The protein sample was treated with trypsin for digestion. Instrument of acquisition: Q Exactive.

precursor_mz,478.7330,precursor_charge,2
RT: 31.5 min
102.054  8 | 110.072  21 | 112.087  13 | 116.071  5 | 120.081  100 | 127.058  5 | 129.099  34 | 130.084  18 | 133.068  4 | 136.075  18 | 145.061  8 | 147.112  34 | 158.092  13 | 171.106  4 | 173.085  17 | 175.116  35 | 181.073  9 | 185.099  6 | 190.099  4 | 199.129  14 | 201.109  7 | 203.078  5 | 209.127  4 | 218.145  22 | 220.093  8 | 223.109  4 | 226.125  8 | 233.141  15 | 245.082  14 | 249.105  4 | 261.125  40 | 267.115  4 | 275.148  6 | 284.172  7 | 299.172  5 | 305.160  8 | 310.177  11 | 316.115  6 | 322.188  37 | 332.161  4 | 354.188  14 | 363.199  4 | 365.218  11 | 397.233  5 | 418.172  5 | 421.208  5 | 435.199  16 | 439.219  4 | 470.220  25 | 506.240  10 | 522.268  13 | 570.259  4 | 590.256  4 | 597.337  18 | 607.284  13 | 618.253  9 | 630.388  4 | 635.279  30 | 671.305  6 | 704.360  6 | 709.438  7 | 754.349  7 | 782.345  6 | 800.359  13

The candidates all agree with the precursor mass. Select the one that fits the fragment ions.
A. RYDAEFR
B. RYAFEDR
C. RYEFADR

The answer is A. Matched b and y ions by option: 7 for A, 3 for B and 3 for C.

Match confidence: 0.99
Explained peaks:
322.188 y2
522.268 y4
800.359 y6
435.199 b3
506.240 b4
635.279 b5
782.345 b6
158.092 y1-NH3
305.160 y2-NH3
418.172 b3-NH3
618.253 b5-NH3
607.284 a5
754.349 a6
470.220 precursor-NH3^2
316.115 internal DAE
102.054 imm(E)
112.087 imm(R-NH3)
120.081 imm(F)
136.075 imm(Y)